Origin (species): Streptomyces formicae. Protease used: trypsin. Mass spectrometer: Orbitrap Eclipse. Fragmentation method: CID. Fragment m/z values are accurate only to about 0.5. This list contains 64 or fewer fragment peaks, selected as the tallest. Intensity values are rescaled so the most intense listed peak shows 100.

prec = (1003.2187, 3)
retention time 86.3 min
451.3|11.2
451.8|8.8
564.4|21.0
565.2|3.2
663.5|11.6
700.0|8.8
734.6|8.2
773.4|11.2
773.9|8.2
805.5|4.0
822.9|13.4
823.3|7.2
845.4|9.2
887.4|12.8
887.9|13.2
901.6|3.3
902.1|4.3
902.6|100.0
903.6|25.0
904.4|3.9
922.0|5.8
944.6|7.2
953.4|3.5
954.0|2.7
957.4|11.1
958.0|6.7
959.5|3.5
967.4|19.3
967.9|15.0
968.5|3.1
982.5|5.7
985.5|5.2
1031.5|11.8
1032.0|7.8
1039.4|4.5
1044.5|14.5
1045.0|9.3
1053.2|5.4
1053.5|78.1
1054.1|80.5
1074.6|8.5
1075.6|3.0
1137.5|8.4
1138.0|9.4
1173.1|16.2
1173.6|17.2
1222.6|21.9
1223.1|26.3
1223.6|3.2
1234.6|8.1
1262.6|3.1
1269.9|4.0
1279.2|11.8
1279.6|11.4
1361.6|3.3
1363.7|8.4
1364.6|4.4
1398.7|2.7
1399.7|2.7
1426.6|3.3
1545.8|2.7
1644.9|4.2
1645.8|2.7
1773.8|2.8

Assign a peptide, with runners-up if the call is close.
[+304.2071]-RPATDVPEVEFVEC[+57.0215]ATPAAVLK[+304.2071]
Match probability: 99%

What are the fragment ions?
m/z 451.3: y1+ +K[+304.2071]
m/z 564.4: y2+ +L
m/z 663.5: y3+ +V
m/z 734.6: y4+ +A
m/z 902.6: y6+ +PA
m/z 451.8: y6++
m/z 1074.6: y8+ +AT
m/z 1234.6: y9+ +C[+57.0215]
m/z 1363.7: y10+ +E
m/z 845.4: b5+
m/z 944.6: b6+ +V
m/z 1398.7: b10+
m/z 700.0: b10++
m/z 1545.8: b11+ +F
m/z 773.4: b11++
m/z 1644.9: b12+ +V
m/z 822.9: b12++
m/z 1773.8: b13+ +E
m/z 887.9: b13++
m/z 967.4: b14++ +C[+57.0215]
m/z 1053.5: b16++ +AT
m/z 1138.0: b18++ +PA
m/z 1173.1: b19++ +A
m/z 1223.1: b20++ +V
m/z 1279.2: b21++ +L
m/z 1044.5: b16-H2O++
m/z 903.6: y6+ 13C
m/z 1075.6: y8+ 13C
m/z 1364.6: y10+ 13C
m/z 1399.7: b10+ 13C
m/z 1645.8: b12+ 13C